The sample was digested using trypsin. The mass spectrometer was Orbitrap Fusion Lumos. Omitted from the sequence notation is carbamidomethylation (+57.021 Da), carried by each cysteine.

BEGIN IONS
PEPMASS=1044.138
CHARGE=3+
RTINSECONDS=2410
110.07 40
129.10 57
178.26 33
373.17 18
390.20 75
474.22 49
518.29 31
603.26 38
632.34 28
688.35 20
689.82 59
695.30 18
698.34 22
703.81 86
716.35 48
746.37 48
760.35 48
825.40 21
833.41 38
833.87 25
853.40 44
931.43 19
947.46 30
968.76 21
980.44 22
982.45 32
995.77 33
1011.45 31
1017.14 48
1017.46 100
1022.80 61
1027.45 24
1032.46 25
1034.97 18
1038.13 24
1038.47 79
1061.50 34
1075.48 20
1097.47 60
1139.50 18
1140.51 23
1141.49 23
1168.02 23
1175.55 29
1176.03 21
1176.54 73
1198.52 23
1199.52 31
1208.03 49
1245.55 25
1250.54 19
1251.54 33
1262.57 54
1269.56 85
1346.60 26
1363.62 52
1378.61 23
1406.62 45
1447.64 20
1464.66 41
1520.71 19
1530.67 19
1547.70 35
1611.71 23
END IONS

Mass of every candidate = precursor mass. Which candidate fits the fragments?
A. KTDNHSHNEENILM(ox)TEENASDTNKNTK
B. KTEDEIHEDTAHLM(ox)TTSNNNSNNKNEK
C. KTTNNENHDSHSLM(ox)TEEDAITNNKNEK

B, that is, KTEDEIHEDTAHLM(ox)TTSNNNSNNKNEK.

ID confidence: high, 99%
Fragment assignments:
mz,ion
1017.46,y18++
703.81,b12++
1269.56,b11
1038.47,p-NH3+++
390.20,y3
1022.80,p-CH4SO+++
1097.47,b9
129.10,y1-H2O
1262.57,y11
1363.62,y12
1208.03,y21++
474.22,b4
716.35,b6
760.35,b13++
1406.62,b12
853.40,b7
1464.66,y13
110.07,H immonium
603.26,b5
833.41,y7
1547.70,y14-CH4SO
1061.50,y9
1251.54,b11-H2O
982.45,b8
1199.52,y21-NH3++
518.29,y4
947.46,y8
1175.55,y10
632.34,y5
1346.60,y12-NH3
833.87,b14++
1245.55,y11-NH3
1038.13,p-H2O+++
1611.71,y14
1198.52,b10
698.34,b6-H2O
1176.03,y21-CH4SO++
1447.64,y13-NH3
688.35,a6
931.43,y16++
695.30,b12-NH3++
373.17,y3-NH3
1139.50,y20++